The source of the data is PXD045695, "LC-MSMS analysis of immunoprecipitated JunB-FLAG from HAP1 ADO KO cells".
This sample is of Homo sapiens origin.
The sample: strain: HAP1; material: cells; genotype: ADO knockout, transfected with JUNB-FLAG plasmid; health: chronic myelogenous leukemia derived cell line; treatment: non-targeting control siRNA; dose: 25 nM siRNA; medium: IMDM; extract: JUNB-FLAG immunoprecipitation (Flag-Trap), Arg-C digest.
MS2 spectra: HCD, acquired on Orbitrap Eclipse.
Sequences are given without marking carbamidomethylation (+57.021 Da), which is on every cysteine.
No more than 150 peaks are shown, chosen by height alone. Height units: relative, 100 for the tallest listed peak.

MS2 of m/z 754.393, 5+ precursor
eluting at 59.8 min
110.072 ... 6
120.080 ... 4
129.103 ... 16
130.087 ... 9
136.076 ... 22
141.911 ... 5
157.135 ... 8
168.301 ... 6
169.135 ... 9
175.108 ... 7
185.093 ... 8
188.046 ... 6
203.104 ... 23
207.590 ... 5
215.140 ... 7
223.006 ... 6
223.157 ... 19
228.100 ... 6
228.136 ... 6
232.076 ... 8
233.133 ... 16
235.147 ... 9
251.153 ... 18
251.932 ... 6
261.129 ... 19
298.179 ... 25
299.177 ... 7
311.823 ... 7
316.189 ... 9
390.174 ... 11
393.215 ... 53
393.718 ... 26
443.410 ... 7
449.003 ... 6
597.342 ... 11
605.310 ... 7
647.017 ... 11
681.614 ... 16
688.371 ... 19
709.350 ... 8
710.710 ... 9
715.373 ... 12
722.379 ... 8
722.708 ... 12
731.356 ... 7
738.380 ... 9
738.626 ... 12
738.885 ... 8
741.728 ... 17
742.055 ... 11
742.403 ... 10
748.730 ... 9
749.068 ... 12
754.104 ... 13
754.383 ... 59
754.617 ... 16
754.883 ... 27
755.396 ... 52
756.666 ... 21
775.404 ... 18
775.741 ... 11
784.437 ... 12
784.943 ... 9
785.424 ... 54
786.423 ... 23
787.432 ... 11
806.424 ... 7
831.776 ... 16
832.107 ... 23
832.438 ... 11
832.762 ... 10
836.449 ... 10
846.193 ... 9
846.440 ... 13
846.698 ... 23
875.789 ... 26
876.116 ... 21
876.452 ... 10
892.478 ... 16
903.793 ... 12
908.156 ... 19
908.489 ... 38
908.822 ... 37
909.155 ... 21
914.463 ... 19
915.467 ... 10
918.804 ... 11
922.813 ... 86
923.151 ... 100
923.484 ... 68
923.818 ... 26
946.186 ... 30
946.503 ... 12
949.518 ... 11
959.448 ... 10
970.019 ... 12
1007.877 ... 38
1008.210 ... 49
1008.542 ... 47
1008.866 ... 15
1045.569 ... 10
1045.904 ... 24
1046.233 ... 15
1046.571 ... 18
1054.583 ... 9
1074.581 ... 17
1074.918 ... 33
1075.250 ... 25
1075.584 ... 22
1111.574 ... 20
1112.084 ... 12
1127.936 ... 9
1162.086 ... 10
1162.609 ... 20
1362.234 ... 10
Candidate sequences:
#1 TTIACSLGELPNLKEEDILNKSLDAKEPPSDLTR (prob. 90%)
Modified residues: only the fixed ones
Calculated monoisotopic mass: 3766.9299 Da
Explained intensity: 35%
Backbone bonds with an ion: 10 of 33
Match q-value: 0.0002
Peak identities:
- 785.424: y7
- 393.215: y7^2
- 1008.210: y27^3 iso1
- 1008.542: y27^3 iso2
- 908.489: y24^3 iso1
- 1007.877: y27^3
- 908.822: y24^3 iso2
- 1074.918: y29^3 iso1
- 393.718: y7^2 iso1
- 298.179: b3-18
- 1075.250: y29^3 iso2
- 1045.904: y28^3 iso1
- 203.104: b2
- 786.423: y7 iso1
- 1075.584: y29^3 iso3
- 909.155: y24^3 iso3
- 908.156: y24^3
- 688.371: y6
- 914.463: y8
- 1046.571: y28^3 iso3
- 1074.581: y29^3
- 1046.233: y28^3 iso2
- 787.432: y7 iso2
- 1045.569: y28^3
- 915.467: y8 iso1
- 316.189: b3
- 1127.936: y30^3
- 185.093: b2-18
- 175.108: a2